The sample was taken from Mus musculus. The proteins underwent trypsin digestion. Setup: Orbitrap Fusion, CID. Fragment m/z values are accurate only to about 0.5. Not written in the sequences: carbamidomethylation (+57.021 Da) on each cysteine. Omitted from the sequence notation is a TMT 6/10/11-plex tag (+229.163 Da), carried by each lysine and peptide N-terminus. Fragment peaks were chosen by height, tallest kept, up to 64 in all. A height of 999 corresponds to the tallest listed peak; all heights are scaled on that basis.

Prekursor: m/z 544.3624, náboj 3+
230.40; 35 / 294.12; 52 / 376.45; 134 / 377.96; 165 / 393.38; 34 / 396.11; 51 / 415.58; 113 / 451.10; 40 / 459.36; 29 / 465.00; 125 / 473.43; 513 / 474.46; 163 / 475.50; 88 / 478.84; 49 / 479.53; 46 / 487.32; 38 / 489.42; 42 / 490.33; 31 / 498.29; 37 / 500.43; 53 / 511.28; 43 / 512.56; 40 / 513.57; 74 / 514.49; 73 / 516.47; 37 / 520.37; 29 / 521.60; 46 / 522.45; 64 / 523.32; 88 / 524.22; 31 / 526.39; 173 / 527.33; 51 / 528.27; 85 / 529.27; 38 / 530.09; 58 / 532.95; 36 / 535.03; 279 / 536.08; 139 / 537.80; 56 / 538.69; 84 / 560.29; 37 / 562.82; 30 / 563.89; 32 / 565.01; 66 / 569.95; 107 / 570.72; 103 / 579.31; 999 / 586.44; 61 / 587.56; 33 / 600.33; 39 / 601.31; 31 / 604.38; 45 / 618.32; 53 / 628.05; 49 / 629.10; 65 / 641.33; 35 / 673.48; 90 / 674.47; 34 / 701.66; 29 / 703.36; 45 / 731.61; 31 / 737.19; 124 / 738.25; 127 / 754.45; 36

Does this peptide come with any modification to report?
Nope.

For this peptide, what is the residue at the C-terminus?
K = lysine.

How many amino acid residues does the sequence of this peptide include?
8 residues.

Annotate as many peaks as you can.
y(1) +K (376.45); y(3) +EV (604.38); y(4) +V (703.36); y(7) 2+ +LEV (523.32); b(3) 2+ +KLE (415.58); b(4) 2+ +V (465.00); b(6) 2+ +VE (579.31); b(6)-H2O 2+ (569.95); parent-H2O 3+ (538.69)

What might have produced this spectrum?
KLEVVEVK
Probability correct: 95%